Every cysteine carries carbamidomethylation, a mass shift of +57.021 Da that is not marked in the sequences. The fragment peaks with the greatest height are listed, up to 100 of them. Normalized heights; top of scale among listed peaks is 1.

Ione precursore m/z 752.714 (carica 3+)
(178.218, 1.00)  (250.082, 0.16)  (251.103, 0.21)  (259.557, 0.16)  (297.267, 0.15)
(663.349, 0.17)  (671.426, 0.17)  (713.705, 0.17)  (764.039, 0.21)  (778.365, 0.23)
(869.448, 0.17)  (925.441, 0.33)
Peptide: SYLAK(+114.04)EGGQIAVFDATNTTR (low, 60%)
Peak assignments:
mz,ion
663.349,y(6)
778.365,y(7)
925.441,y(8)
251.103,b(2)

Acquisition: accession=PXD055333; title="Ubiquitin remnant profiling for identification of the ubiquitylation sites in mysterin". Species: Homo sapiens. Sample details: strain: HEK293T; material: cells; genotype: mysterin RING finger mutant (H4014N) overexpression; extract: K-ε-GG ubiquitin remnant peptide enrichment. Proteolysis was carried out with trypsin. Fragment spectra were generated by HCD and measured on Orbitrap Fusion Lumos.